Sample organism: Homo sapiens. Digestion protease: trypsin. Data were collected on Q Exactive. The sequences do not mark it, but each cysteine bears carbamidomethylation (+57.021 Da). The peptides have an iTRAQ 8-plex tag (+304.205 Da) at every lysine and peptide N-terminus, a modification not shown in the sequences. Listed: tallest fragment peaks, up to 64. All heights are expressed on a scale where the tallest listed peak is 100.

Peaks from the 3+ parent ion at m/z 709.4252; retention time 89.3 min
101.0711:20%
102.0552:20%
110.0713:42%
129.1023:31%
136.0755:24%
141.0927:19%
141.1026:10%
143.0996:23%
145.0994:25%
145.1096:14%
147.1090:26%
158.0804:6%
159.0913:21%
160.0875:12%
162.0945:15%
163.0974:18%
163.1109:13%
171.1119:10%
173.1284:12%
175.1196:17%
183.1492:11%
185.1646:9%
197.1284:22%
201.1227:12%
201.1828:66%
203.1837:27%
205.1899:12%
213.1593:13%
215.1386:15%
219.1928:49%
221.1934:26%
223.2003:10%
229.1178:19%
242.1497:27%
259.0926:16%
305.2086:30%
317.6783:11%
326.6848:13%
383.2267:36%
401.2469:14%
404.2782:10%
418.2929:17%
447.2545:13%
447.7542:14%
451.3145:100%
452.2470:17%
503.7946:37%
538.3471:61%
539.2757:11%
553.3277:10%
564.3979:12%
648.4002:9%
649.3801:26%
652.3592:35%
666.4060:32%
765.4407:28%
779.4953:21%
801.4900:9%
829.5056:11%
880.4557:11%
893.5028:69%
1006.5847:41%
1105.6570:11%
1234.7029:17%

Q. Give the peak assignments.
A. 451.3145 = y1 +K, 538.3471 = y2 +S, 666.4060 = y3 +Q, 779.4953 = y4 +L, 452.2470 = b1 +M(ox), 539.2757 = b2 +S, 652.3592 = b3 +L, 765.4407 = b4 +L, 893.5028 = b5 +Q, 1006.5847 = b6 +L, 1105.6570 = b7 +V, 1234.7029 = b8 +E, 648.4002 = y3-H2O, 649.3801 = y3-NH3, 829.5056 = y12-NH3++, 101.0711 = imm(Q), 102.0552 = imm(E), 305.2086 = cleaved tag

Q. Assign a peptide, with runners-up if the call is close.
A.
1) M(ox)SLLQLVEILQSK - almost certain

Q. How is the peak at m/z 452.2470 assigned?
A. m/z 452.2470: b1, the first residue (M), charge 1+.

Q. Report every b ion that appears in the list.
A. b1, b2, b3, b4, b5, b6, b7 and b8.